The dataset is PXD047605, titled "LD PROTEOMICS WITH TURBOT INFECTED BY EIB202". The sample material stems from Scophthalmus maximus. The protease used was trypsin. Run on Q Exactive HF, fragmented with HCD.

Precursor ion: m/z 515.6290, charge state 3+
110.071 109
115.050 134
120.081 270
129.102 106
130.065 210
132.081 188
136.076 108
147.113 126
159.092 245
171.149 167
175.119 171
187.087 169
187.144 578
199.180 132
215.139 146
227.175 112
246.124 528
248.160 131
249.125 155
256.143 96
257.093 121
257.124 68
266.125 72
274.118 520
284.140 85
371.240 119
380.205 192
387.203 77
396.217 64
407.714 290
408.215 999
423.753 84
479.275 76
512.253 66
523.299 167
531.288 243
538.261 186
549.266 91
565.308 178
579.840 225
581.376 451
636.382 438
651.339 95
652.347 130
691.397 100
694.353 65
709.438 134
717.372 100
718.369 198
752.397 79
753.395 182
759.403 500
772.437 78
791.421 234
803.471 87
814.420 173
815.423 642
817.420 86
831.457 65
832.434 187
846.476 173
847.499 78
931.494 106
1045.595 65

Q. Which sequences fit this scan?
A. SWLLAQHQPLPVR [very high]

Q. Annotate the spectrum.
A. 110.071 is imm. H, 159.092 is imm. W, 175.119 is y1, 246.124 is a2, 274.118 is b2, 371.240 is y3, 387.203 is b3, 423.753 is y7(2+), 523.299 is y9(2+), 579.840 is y10(2+), 581.376 is y5, 636.382 is y11(2+), 709.438 is y6, 1045.595 is y9

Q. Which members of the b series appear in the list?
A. b2 and b3.